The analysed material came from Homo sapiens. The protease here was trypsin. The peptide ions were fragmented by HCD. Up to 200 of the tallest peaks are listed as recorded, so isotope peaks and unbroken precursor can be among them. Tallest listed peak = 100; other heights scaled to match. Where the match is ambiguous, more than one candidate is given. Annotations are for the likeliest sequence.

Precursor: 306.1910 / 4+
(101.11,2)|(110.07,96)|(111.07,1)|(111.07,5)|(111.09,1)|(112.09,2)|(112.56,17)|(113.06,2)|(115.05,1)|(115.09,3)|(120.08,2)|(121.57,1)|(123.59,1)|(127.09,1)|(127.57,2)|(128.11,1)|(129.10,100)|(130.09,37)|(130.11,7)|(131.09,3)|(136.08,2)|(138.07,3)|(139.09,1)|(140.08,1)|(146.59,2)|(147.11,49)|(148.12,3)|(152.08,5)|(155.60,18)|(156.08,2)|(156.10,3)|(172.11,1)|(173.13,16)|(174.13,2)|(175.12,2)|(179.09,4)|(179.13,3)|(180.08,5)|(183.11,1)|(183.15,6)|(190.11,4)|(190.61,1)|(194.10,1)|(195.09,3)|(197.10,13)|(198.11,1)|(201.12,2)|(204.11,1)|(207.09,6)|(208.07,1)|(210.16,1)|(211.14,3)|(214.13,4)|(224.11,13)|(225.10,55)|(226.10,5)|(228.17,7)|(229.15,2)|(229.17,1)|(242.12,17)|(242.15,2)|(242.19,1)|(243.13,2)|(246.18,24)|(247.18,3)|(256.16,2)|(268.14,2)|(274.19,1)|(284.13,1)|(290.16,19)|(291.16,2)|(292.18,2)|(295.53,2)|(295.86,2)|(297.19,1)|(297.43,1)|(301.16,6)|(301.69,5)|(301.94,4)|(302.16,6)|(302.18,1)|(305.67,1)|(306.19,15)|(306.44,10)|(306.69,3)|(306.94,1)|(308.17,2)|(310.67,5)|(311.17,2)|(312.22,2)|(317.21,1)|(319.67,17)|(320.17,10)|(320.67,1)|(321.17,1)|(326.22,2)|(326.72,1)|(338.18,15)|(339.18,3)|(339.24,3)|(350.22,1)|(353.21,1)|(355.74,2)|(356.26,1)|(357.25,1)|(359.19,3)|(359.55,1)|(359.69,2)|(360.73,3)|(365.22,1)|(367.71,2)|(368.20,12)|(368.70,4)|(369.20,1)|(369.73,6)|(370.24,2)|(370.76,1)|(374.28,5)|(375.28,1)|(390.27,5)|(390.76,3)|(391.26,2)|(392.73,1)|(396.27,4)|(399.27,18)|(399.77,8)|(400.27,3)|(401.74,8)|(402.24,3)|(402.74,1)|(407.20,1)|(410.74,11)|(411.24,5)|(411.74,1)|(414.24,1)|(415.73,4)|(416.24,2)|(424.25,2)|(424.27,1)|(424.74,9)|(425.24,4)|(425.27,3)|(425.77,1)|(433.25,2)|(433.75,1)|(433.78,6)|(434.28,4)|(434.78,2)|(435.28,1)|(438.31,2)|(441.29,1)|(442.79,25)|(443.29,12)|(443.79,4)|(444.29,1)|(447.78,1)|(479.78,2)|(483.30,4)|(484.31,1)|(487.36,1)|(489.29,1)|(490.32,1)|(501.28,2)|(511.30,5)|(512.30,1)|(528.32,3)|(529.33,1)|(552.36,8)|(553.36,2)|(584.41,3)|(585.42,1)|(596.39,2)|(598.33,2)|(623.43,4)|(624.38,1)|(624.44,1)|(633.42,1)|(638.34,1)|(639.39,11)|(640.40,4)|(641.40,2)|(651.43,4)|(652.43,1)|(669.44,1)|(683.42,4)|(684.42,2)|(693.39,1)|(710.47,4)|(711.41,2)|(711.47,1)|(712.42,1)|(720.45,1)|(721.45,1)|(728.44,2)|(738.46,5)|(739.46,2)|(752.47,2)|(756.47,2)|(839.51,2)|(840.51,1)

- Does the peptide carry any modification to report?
  No.

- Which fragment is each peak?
  147.11 → y(1)
246.18 → y(2)
123.59 → y(2)^2
374.28 → y(3)
487.36 → y(4)
584.41 → y(5)
370.76 → y(6)^2
399.27 → y(7)^2
442.79 → y(8)^2
295.53 → y(8)^3
225.10 → b(2)
338.18 → b(3)
638.34 → b(6)
319.67 → b(6)^2
368.20 → b(7)^2
424.74 → b(8)^2
129.10 → y(1)-H2O
130.09 → y(1)-NH3
228.17 → y(2)-H2O
229.15 → y(2)-NH3
356.26 → y(3)-H2O
357.25 → y(3)-NH3
179.13 → y(3)-NH3^2
390.76 → y(7)-NH3^2
433.78 → y(8)-H2O^2
434.28 → y(8)-NH3^2
490.32 → y(9)-H2O^2
207.09 → b(2)-H2O
407.20 → b(4)-H2O
204.11 → b(4)-H2O^2
310.67 → b(6)-H2O^2
359.19 → b(7)-H2O^2
415.73 → b(8)-H2O^2
479.78 → b(9)-H2O^2
197.10 → a(2)
301.69 → prec-H2O^4
301.94 → prec-NH3^4
306.19 → prec^4
173.13 → int. SL-CO
183.11 → int. SL-H2O
183.15 → int. PL-CO
201.12 → int. SL
211.14 → int. PL
214.13 → int. GR
242.19 → int. LK
301.16 → int. SGR
339.24 → int. PLK
414.24 → int. LSGR
424.27 → int. GRPL
438.31 → int. PLKV
101.11 → Imm-K
110.07 → Imm-H
112.09 → Imm-R-NH3
111.07 → Imm-H 13C
130.11 → y(1)-H2O 13C
131.09 → y(1)-NH3 13C
148.12 → y(1) 13C
174.13 → int. SL-CO 13C
198.11 → a(2) 13C
226.10 → b(2) 13C
229.17 → y(2)-H2O 13C
247.18 → y(2) 13C
295.86 → y(8)^3 13C
306.44 → prec^4 13C
306.69 → prec^4 13C2
306.94 → prec^4 13C3
311.17 → b(6)-H2O^2 13C
320.17 → b(6)^2 13C
320.67 → b(6)^2 13C2
339.18 → b(3) 13C
359.69 → b(7)-H2O^2 13C
368.70 → b(7)^2 13C
369.20 → b(7)^2 13C2
375.28 → y(3) 13C
391.26 → y(7)-NH3^2 13C
399.77 → y(7)^2 13C
400.27 → y(7)^2 13C2
416.24 → b(8)-H2O^2 13C
425.24 → b(8)^2 13C
434.78 → y(8)-NH3^2 13C
435.28 → y(8)-NH3^2 13C2
443.29 → y(8)^2 13C
443.79 → y(8)^2 13C2
444.29 → y(8)^2 13C3
585.42 → y(5) 13C

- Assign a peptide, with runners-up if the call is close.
  HSLSGRPLKVK
Assignment confidence: 0.99

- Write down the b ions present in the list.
  b2, b3, b6, b7 and b8.

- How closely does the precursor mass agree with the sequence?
  Compared with the calculated m/z (306.1911), the error amounts to -0.4 ppm.

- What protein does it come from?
  Heterogeneous nuclear ribonucleoprotein M (HNRNPM, P52272), residues 135 to 145.